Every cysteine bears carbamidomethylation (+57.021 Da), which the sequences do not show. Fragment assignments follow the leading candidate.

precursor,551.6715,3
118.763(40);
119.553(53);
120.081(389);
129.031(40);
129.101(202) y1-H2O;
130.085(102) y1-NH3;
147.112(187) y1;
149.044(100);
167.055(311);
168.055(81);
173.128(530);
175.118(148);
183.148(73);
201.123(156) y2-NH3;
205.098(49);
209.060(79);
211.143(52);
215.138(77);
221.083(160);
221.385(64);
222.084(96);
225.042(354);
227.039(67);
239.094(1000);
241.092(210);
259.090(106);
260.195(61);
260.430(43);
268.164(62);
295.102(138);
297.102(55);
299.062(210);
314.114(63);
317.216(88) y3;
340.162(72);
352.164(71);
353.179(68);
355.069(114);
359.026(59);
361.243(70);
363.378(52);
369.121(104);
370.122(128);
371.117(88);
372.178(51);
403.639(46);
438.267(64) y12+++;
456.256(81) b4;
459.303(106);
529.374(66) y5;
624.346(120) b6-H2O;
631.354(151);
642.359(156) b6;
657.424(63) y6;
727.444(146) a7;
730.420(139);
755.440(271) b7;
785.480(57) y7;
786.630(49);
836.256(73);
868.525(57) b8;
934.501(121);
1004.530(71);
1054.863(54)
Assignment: ARLDVSLLQQLVVAK - 99%
Modifications: none
Chemical formula: C74H133N21O21
Monoisotopic mass: 1651.9985 Da
Matched intensity: 22%
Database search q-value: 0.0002
Species: Nitrospira moscoviensis
Observed mass: 1651.993 Da
Order not shown by the fragments: A1-L3, V5-S6, L11-V12, V13-A14

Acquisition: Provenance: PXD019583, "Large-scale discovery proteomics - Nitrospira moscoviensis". The material is from Nitrospira moscoviensis. Proteins were proteolysed with trypsin. Instrument | Q Exactive.